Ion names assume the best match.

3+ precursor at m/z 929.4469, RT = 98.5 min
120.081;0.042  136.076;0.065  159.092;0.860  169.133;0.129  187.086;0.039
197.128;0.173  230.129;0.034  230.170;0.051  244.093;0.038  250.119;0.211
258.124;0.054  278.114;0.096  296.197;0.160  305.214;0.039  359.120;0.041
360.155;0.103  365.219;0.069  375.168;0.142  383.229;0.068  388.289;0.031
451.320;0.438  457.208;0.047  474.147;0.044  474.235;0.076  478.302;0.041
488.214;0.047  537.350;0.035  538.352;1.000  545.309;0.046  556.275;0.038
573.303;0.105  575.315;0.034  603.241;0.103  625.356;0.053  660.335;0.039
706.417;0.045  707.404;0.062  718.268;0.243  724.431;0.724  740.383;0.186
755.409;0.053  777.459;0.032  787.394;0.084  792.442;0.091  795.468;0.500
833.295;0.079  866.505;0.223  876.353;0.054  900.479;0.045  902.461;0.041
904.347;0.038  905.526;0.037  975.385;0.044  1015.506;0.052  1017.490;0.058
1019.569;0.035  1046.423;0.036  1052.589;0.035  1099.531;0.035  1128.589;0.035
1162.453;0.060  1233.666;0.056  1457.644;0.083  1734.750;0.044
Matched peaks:
m/z 120.081: imm F
m/z 136.076: imm Y
m/z 159.092: imm W
m/z 169.133: PV-CO internal
m/z 197.128: PV internal
m/z 230.129: WA-CO internal
m/z 244.093: DQ internal
m/z 250.119: a2
m/z 258.124: WA internal
m/z 278.114: b2
m/z 296.197: PVV internal
m/z 305.214: intact tag
m/z 359.120: DQD internal
m/z 360.155: DPF internal
m/z 375.168: b3
m/z 383.229: PVVS internal
m/z 451.320: y1
m/z 457.208: b4-NH3
m/z 474.147: DQDD internal
m/z 474.235: b4
m/z 488.214: PFDQ internal
m/z 538.352: y2
m/z 545.309: a5
m/z 556.275: b5-NH3
m/z 573.303: b5
m/z 603.241: PFDQD internal
m/z 625.356: PVVSIE internal
m/z 660.335: b6
m/z 706.417: y3-H2O
m/z 707.404: y3-NH3
m/z 718.268: PFDQDD internal
m/z 724.431: y3
m/z 755.409: b7-H2O
m/z 777.459: y4-H2O
m/z 795.468: y4
m/z 866.505: y5
m/z 902.461: b8
m/z 1017.490: b9
m/z 1052.589: y6
m/z 1734.750: b15
Peptide matches: {"NYPVVSIEDPFDQDDWAAWSK[TMTpro]": "almost certain, 99%"}
Modifications: a TMTpro tag on K21
Formula: C122[13C]7H181N27[15N]2O40
Monoisotopic mass: 2785.3196 Da
Mass error: -0.3 ppm
Share of listed intensity explained: 82%
Backbone bonds with an ion: 13 of 20
Organism: Rattus norvegicus

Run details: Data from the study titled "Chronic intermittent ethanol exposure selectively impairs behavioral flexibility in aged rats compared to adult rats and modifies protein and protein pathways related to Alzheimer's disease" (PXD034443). The sample material stems from Rattus norvegicus. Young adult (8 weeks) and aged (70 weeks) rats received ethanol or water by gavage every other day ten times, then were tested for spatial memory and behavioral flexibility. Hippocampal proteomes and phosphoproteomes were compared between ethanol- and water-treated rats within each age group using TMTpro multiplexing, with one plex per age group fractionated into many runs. The sample: material: hippocampus; time: young adult (8 weeks old at start); tmt mix: ethanol gavage and water gavage rats; fraction: 19. Enzymatic digestion was performed using trypsin. Instrument | Q Exactive HF.